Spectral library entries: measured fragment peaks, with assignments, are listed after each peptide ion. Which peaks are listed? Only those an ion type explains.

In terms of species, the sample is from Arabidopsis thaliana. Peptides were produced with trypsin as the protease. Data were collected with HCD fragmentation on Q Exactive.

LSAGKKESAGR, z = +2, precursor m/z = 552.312
84.082 7 immonium K-NH3
86.097 23 immonium L/I
173.129 14 a2
175.119 14 y1
183.114 5 b2-H2O
186.124 24 int. GK
201.124 14 b2
254.150 7 b3-H2O
257.162 5 int. AGK
329.181 6 b4
388.224 13 y7++
390.210 24 y4
416.736 24 y8++
452.254 61 y9++
495.771 100 y10++
519.252 29 y5
543.308 35 precursor-H2O++
647.347 57 y6
775.449 9 y7
832.462 22 y8
903.502 19 y9
Confidence: high, 99%

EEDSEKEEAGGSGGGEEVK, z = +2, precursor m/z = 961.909
147.113 19 y1
241.081 8 b2-H2O
246.181 25 y2
259.092 6 b2
332.108 3 int. EDS
356.108 8 b3-H2O
357.213 6 y3-H2O
374.118 4 b3
375.222 8 y3
443.141 9 b4-H2O
458.223 3 int. KEEA
461.150 4 b4
561.288 5 y5
572.183 10 b5-H2O
590.192 10 b5
618.307 6 y6
667.315 17 y14++
675.329 14 y7
700.273 4 b6-H2O
718.289 7 b6
731.836 4 y15++
762.361 10 y8
775.346 21 y16++
819.383 16 y9
829.321 16 b7-H2O
832.866 22 y17++
839.322 4 b17++
847.331 19 b7
876.404 49 y10
888.379 4 y18-H2O++
897.382 8 y18++
947.441 41 y11
952.902 100 precursor-H2O++
958.363 8 b8-H2O
976.372 19 b8
1029.399 7 b9-H2O
1047.410 13 b9
1058.471 5 y12-H2O
1076.485 38 y12
1104.429 4 b10
1161.455 4 b11
1187.513 8 y13-H2O
1205.528 48 y13
1248.486 4 b12
1333.623 24 y14
1419.552 4 b15
1462.666 4 y15
1548.586 5 b16
1659.619 5 b17-H2O
1677.645 11 b17
1758.687 3 b18-H2O
1776.712 6 b18
Confidence: high, 99%

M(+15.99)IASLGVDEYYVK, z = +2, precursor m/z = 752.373
129.102 13 y1-H2O
130.086 7 y1-NH3
136.076 11 immonium Y
147.113 14 y1
197.129 6 b2-CH4SO
233.132 100 a2
246.181 8 y2
261.127 50 b2
268.165 8 b3-CH4SO
327.132 2 int. YY
332.163 45 b3
401.184 11 b4-H2O
408.139 3 int. DEY
409.244 10 y3
419.196 11 b4
572.308 9 y4
701.349 10 y5
816.373 12 y6
915.444 8 y7
972.467 44 y8
1085.553 15 y9
1172.583 34 y10
1243.620 47 y11
Confidence: high, 99%

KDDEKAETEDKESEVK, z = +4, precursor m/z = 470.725
130.086 59 y1-NH3
147.113 78 y1
173.092 15 int. AE-CO
199.071 9 int. ES-H2O
201.087 17 int. AE
217.082 17 int. ES
226.118 23 b2-H2O
227.102 9 b2-NH3
228.170 9 y2-H2O
231.061 9 int. DD
231.097 13 int. ET
244.129 14 b2
246.181 100 y2
328.114 8 int. TED-H2O
341.146 8 b3-H2O
342.129 41 b3-NH3
346.123 14 int. TED
351.686 9 y6-NH3++
359.156 44 b3
360.199 18 y6++
417.713 35 y7++
462.262 38 y4
466.468 78 precursor-NH3++++
466.718 67 precursor-NH3++++ isotope
488.196 16 b4
507.914 16 y13+++
532.758 43 y9++
546.251 9 y14+++
572.738 13 b10-NH3++
573.282 13 y5-H2O
578.593 12 b15+++
581.249 21 b10++
584.599 34 y15+++
588.273 20 y10-H2O++
591.298 53 y5
597.278 20 y10++
599.266 10 b5-NH3
616.291 17 b5
623.789 9 y11-H2O++
632.797 43 y11++
696.844 9 y12++
701.302 9 b12-NH3++
719.396 9 y6
834.425 18 y7
Confidence: high, 99%